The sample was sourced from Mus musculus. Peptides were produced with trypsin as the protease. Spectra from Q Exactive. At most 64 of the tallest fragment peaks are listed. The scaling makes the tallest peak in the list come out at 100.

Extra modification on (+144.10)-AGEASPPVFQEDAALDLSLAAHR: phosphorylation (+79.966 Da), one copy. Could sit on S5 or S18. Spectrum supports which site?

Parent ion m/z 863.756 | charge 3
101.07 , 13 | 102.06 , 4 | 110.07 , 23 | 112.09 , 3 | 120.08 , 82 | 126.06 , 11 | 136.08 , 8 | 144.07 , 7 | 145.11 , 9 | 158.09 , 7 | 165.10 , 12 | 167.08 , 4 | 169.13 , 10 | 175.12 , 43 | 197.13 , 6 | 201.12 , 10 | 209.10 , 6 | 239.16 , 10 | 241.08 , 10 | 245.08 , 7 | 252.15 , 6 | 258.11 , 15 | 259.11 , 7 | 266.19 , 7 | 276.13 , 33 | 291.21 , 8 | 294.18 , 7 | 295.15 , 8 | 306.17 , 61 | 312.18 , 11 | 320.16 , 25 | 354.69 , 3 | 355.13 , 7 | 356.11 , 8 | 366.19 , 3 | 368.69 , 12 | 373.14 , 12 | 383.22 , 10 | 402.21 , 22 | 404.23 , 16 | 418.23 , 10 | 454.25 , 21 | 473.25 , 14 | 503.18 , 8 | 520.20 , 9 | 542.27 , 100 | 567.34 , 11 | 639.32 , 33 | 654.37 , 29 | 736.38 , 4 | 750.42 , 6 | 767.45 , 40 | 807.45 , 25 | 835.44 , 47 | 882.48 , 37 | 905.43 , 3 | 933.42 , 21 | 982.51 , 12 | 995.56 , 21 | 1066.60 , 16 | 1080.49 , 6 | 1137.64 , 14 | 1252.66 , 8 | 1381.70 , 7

Modified at S5: (+144.10)-AGEAS(+79.97)PPVFQEDAALDLSLAAHR. S5 fits y6 at 654.37, y7 at 767.45 and y8 at 882.48; the alternative, S18, fails to.

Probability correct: 99%
Ions assigned: 175.12 is y1 +R | 312.18 is y2 +H | 383.22 is y3 +A | 454.25 is y4 +A | 567.34 is y5 +L | 654.37 is y6 +S | 767.45 is y7 +L | 882.48 is y8 +D | 995.56 is y9 +L | 1066.60 is y10 +A | 1137.64 is y11 +A | 1252.66 is y12 +D | 1381.70 is y13 +E | 402.21 is b3 +(+144.10)-AGE | 473.25 is b4 +A | 933.42 is b8 | 1080.49 is b9 +F | 158.09 is y1-NH3 | 295.15 is y2-NH3 | 366.19 is y3-NH3 | 750.42 is y7-NH3 | 542.27 is b5-H3PO4 | 639.32 is b6-H3PO4 | 736.38 is b7-H3PO4 | 835.44 is b8-H3PO4 | 982.51 is b9-H3PO4 | 905.43 is a8 | 169.13 is internal-PV-CO | 197.13 is internal-PV | 201.12 is internal-LS | 209.10 is internal-AH | 245.08 is internal-ED | 258.11 is internal-QE | 276.13 is internal-FQ | 294.18 is internal-PPV | 355.13 is internal-QED-H2O | 373.14 is internal-QED | 520.20 is internal-FQED | 101.07 is Q immonium | 102.06 is E immonium | 110.07 is H immonium | 112.09 is R-NH3 immonium | 120.08 is F immonium | 145.11 is whole tag